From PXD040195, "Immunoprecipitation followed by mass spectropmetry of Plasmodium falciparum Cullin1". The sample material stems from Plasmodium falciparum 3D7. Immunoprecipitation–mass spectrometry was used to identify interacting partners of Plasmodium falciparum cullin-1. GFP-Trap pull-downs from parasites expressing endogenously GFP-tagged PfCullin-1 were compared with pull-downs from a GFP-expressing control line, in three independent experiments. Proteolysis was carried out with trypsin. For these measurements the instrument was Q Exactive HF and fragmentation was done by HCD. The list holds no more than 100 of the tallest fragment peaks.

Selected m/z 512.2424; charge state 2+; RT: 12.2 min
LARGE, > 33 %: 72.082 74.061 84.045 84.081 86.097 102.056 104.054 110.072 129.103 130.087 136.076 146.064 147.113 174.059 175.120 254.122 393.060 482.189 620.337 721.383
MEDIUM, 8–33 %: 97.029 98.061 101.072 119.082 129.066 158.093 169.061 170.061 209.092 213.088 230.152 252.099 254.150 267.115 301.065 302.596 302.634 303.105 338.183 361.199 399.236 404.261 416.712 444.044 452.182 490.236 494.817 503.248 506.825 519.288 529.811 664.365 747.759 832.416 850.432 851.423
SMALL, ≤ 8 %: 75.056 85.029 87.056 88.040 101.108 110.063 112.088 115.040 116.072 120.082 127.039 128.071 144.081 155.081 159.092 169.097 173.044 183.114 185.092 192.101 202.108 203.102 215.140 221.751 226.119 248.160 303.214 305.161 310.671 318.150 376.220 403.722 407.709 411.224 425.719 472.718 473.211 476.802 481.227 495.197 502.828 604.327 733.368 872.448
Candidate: (+42.01)-METTDTKR
Confidence: firm
Modified residues: acetylation on the N-terminus
Error: -0.0 ppm
Intensity explained: 37%
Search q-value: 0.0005
Source protein: tyrosine--tRNA ligase (PF3D7_0807900, Q8IAR7)
Organism: Plasmodium falciparum
Peak assignments: [(84.081, "imm K-NH3"), (102.056, "imm E"), (146.064, "a1"), (175.120, "y1"), (84.045, "imm E-H2O"), (104.054, "imm M"), (174.059, "b1"), (721.383, "y6"), (620.337, "y5"), (74.061, "imm T"), (850.432, "y7"), (404.261, "y3"), (519.288, "y4"), (416.712, "y7-H2O++"), (832.416, "y7-H2O"), (361.199, "y6++"), (158.093, "y1-NH3"), (303.105, "b2"), (425.719, "y7++"), (310.671, "y5++"), (303.214, "y2"), (88.040, "imm D"), (101.108, "imm K"), (112.088, "imm R-NH3")]